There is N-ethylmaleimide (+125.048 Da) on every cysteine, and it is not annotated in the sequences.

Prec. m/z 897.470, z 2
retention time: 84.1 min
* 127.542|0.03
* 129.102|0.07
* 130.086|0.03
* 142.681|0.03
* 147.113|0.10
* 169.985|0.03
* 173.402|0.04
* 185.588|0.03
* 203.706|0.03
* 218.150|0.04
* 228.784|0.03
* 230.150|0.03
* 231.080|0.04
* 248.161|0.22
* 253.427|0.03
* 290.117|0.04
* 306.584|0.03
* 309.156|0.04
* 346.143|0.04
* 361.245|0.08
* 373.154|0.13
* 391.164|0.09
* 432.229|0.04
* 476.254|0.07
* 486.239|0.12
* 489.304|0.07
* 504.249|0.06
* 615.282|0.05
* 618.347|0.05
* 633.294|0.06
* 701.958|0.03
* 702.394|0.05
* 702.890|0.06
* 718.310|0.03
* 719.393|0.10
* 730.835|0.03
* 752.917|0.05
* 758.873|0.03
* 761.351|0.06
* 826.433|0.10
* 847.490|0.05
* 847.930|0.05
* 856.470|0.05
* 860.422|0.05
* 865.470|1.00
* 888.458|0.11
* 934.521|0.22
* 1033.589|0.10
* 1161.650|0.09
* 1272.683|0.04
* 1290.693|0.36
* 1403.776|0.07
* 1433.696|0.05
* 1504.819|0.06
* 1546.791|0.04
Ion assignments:
147.113 y1 +K
248.161 y2 +T
361.245 y3 +L
489.304 y4 +Q
618.347 y5 +E
719.393 y6 +T
847.490 y7 +K
934.521 y8 +S
1033.589 y9 +V
1161.650 y10 +Q
1290.693 y11 +E
1403.776 y12 +I
702.394 y12^2
1504.819 y13 +T
752.917 y13^2
826.433 y14^2 +M[Oxidation]
290.117 b3 +AAM[Oxidation]
391.164 b4 +T
504.249 b5 +I
633.294 b6 +E
761.351 b7 +Q
860.422 b8 +V
1433.696 b13
1546.791 b14 +L
129.102 y1-H2O
130.086 y1-NH3
230.150 y2-H2O
1272.683 y11-H2O
373.154 b4-H2O
486.239 b5-H2O
615.282 b6-H2O
476.254 a5
865.470 precursor-CH4SO^2
888.458 precursor-H2O^2
702.890 y12^2 13C
Proposed sequence: AAM[Oxidation]TIEQVSKTEQLTK, probability 0.99
Molecular formula: C75H132N20O28S
Matched intensity: 85%
Bonds covered: 14 of 15
Residues whose order the peaks leave open: none

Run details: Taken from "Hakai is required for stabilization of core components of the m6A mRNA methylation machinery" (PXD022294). The biological material was derived from Drosophila melanogaster. Sample conditions: strain: S2R+; material: cells; genotype: control knockdown (lacZ dsRNA). Enzyme: trypsin. Peptides were fragmented with HCD and the spectra were recorded on Q Exactive Plus.